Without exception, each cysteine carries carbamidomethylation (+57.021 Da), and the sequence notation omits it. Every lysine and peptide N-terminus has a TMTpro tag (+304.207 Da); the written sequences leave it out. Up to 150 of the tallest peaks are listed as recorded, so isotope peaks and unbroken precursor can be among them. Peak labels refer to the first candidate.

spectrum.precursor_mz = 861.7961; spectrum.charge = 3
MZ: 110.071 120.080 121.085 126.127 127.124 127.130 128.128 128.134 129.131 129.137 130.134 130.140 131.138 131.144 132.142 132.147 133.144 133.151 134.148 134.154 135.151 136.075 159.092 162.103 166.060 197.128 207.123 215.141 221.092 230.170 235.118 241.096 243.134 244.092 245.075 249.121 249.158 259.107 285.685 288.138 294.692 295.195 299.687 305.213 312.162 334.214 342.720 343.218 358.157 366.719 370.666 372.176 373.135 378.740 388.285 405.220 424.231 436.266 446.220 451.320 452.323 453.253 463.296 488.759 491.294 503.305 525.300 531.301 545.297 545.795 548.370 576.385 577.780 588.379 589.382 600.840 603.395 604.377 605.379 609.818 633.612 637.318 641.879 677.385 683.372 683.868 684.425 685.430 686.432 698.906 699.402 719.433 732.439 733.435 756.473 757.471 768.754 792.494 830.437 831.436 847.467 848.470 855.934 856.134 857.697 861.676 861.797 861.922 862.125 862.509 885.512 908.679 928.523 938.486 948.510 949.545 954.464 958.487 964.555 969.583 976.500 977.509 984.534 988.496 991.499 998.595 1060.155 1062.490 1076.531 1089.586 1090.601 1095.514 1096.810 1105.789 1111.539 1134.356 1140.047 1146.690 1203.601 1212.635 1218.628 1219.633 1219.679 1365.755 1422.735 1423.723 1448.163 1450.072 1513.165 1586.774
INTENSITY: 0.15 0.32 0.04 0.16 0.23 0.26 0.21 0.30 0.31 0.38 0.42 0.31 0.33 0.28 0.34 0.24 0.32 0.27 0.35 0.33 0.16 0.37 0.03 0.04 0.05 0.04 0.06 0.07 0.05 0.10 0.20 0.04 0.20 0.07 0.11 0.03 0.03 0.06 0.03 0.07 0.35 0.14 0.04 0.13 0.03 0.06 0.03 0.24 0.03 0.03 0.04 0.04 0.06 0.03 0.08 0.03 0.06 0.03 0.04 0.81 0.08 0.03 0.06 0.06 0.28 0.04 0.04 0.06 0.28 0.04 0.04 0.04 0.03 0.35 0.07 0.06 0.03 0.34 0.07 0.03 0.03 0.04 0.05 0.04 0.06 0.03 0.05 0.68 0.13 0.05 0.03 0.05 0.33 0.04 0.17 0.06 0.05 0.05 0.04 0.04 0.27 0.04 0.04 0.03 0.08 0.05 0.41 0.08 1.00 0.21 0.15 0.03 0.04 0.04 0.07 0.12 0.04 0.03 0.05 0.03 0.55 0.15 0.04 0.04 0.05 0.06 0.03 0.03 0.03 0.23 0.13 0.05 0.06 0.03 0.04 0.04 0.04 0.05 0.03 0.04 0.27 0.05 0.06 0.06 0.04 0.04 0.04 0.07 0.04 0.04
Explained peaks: 110.071 is imm. H, 120.080 is imm. F, 121.085 is imm. F M+1, 126.127 is tag reporter, 127.124 is tag reporter, 127.130 is tag reporter, 128.128 is tag reporter, 128.134 is tag reporter, 129.131 is tag reporter, 129.137 is tag reporter, 130.134 is tag reporter, 130.140 is tag reporter, 131.138 is tag reporter, 131.144 is tag reporter, 132.142 is tag reporter, 132.147 is tag reporter, 133.144 is tag reporter, 133.151 is tag reporter, 134.148 is tag reporter, 134.154 is tag reporter, 135.151 is tag reporter, 136.075 is imm. Y, 159.092 is imm. W, 207.123 is int. PH-CO, 215.141 is int. EI-CO, 221.092 is int. GY, 235.118 is int. PH, 243.134 is int. EI, 244.092 is int. QD, 245.075 is int. DE, 294.692 is y2^2, 295.195 is y2^2 M+1, 305.213 is cleaved tag, 343.218 is y3^2, 372.176 is int. EIE, 373.135 is int. QDE, 378.740 is y4^2, 451.320 is y1, 452.323 is y1 M+1, 463.296 is a1, 491.294 is b1, 576.385 is a2, 588.379 is y2, 589.382 is y2 M+1, 600.840 is y8-H2O^2, 604.377 is b2, 605.379 is b2 M+1, 683.372 is y9^2, 683.868 is y9^2 M+1, 685.430 is y3, 686.432 is y3 M+1, 732.439 is b3, 756.473 is y4, 757.471 is y4 M+1, 830.437 is b4-NH3, 831.436 is b4-NH3 M+1, 847.467 is b4, 848.470 is b4 M+1, 856.134 is parent-NH3^3, 861.797 is parent^3, 862.125 is parent^3 M+1, 885.512 is y5, 948.510 is a5, 958.487 is b5-H2O, 976.500 is b5, 977.509 is b5 M+1, 998.595 is y6, 1089.586 is b6, 1218.628 is b7, 1219.633 is b7 M+1, 1365.755 is y9, 1422.735 is b9
Ranked matches:
#1 WIQDEIEFGYIEAPHK - 99%
Mods: only the fixed ones | Molecular formula: C109[13C]14H181N23[15N]4O33 | Calculated monoisotopic mass: 2582.3666 Da | Precursor mass error: -0.1 ppm | Bond coverage: 14 of 15 | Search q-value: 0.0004 | From protein: Protein-arginine deiminase type-2 (PADI2, Q9Y2J8) | Residues: 348-363 | Taxon: Homo sapiens | Residues the ladder does not order: F8-G9

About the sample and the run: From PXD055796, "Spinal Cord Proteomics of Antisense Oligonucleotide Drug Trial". Sample species: Homo sapiens. Sample details: run type: fraction series; material: spinal cord tissue; extract: high-pH reversed-phase peptide fraction; fraction: 86. Proteins were subjected to digestion with trypsin. Instrument: Orbitrap Astral (fragmentation by HCD).